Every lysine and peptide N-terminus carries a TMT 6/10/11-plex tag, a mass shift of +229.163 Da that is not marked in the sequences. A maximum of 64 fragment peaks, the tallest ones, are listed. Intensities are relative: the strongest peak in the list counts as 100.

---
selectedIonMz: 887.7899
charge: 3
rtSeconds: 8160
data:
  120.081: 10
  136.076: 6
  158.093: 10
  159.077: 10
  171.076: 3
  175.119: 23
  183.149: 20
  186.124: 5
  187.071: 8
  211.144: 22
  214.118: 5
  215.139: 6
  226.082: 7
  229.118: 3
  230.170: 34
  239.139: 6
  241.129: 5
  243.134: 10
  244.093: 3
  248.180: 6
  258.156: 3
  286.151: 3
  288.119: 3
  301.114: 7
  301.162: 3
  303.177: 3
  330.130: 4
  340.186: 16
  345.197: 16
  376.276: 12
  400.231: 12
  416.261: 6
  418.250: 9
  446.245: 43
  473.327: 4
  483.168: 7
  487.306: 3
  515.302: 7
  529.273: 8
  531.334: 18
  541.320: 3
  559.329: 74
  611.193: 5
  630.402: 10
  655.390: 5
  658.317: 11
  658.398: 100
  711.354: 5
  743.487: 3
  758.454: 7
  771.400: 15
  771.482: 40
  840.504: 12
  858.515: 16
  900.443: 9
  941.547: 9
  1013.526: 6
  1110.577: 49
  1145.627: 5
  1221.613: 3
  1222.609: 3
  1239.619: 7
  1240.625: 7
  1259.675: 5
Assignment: DTIVLSTGENVEPLEIEEAAM[Oxidation]R - good, 90%
Modified residues: oxidation on M21 | Monoisotopic mass: 2660.3418 Da | Mass error: +2.3 ppm | Share of listed intensity explained: 87% | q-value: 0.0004 | Measured neutral mass: 2660.348 Da | Stretches of unproven order: T7-E9, V11-M21
Peak labels:
158.093  y1-17
159.077  internal TG
175.119  y1
183.149  internal PL-28
186.124  internal NV-28
187.071  internal GE
211.144  internal PL
214.118  internal NV
215.139  internal TI
226.082  internal EN-18
229.118  internal VE
230.170  tag ion
243.134  internal LE
244.093  internal EN
258.156  y2-64
288.119  internal TGE
301.114  internal GEN
330.130  internal EEA
340.186  internal EPL
345.197  b1
400.231  y4-64
418.250  a2
446.245  b2
529.273  y5-64
531.334  a3
541.320  b3-18
559.329  b3
630.402  a4
658.317  y6-64
658.398  b4
711.354  internal PLEIEE
743.487  a5
771.400  y7-64
771.482  b5
840.504  b6-18
858.515  b6
900.443  y8-64
941.547  b7-18
1013.526  y9-64
1110.577  y10-64
1145.627  b9
1239.619  y11-64
1240.625  y11-64+i
1259.675  b10

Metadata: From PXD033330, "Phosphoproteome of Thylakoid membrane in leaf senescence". Species: Arabidopsis thaliana. Recorded for this sample: material: leaf thylakoid membrane; extract: phosphopeptides (Fe3+-NTA IMAC enrichment); fraction: 03. Enzymatic digestion was performed using trypsin. Measurements were performed with Q Exactive as the instrument.